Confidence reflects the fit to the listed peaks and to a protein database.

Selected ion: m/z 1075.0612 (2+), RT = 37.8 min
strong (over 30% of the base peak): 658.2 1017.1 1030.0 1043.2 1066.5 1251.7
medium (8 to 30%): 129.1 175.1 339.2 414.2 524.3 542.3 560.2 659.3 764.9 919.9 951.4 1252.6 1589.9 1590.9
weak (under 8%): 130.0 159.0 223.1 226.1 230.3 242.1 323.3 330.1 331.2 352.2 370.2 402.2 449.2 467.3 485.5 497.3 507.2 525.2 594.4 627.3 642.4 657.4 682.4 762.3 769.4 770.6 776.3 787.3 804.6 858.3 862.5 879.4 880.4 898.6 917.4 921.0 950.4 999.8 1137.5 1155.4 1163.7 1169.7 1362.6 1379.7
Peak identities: 331.2 (b4) | 414.2 (b5-H2O) | 542.3 (y10²⁺ or b6-H2O) | 560.2 (b6) | 658.2 (y6) | 659.3 (y6 isotope) | 769.4 (y7-NH3) | 1137.5 (y11-NH3) | 1251.7 (y12) | 1252.6 (y12 isotope) | 1362.6 (y13-NH3) | 1379.7 (y13) | 1589.9 (y15) | 1590.9 (y15 isotope)
Likeliest peptide: TATGTQPLQPAPVTQPPKEST 0.90
Modified residues: none
Formula: C93H153N25O33
Calculated monoisotopic mass: 2148.1063 Da
Matched intensity: 28%
Bond coverage: 5 of 20
Protein: Rab GTPase-activating protein 1-like, isoform 10 (RABGAP1L, B7ZAP0)
Residues: 233-253
Organism: Homo sapiens
Precursor neutral mass: 2148.108 Da
Residues the ladder does not order: T1-G4, T5-Q6, P7-L8, P10-Q15, P16-T21

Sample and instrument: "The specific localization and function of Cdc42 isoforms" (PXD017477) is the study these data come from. Organism: Homo sapiens. Sample conditions: strain: HEK; material: cell lysate; extract: GFP-Trap immunoprecipitation, on-bead trypsin/LysC digest; time: 2 days after transfection. Digestion of the proteins employed trypsin. Acquisition: HCD on Orbitrap Fusion. Low-resolution MS/MS; allow 0.5 m/z on fragment masses.